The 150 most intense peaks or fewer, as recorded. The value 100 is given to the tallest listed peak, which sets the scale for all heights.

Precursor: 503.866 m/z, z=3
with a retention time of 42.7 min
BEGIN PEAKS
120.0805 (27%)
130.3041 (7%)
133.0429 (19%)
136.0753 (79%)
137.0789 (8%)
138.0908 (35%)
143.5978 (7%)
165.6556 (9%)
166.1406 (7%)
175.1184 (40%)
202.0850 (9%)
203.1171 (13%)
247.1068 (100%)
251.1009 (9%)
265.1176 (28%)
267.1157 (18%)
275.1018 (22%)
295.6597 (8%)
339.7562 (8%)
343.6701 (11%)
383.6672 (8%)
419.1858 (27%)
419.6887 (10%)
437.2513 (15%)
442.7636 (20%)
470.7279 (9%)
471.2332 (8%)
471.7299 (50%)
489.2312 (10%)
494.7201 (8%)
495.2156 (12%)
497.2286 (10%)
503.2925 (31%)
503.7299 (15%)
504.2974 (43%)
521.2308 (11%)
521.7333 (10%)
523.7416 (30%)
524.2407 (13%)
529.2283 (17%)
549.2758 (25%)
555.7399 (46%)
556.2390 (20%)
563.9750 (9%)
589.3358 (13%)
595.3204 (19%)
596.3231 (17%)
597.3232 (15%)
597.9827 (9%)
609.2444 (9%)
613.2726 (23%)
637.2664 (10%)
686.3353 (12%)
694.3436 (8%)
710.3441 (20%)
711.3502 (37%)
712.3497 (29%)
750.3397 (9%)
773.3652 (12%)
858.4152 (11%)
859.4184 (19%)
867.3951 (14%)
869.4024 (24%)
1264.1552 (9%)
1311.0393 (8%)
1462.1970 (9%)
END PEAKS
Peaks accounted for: 120.0805: immonium F, 133.0429: immonium C(cam), 136.0753: immonium Y, 137.0789: immonium Y 13C, 175.1184: y1, 265.1176: a2, 275.1018: b2-H2O, 383.6672: y5 2+, 497.2286: y8-CH4SO 2+, 529.2283: y8 2+, 549.2758: y4-CH4SO, 609.2444: y9 2+, 613.2726: y4
Proposed peptides: {"EYC[Carbamidomethyl]GFSH[Oxidation]YQM[Oxidation]R": "tentative, 50%"}
Precursor neutral mass: 1508.576 Da

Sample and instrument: The sample under study is from Nitrososphaera viennensis EN76. Sample conditions: strain: EN76; material: membrane protein complex (ammonia monooxygenase band); treatment: DSSO cross-linking; medium: freshwater medium with ammonium chloride and pyruvate, continuous culture; extract: DDM membrane extract, BN-PAGE band 7. Digestion of the proteins employed trypsin. MS/MS on Q Exactive HF, fragmentation by HCD.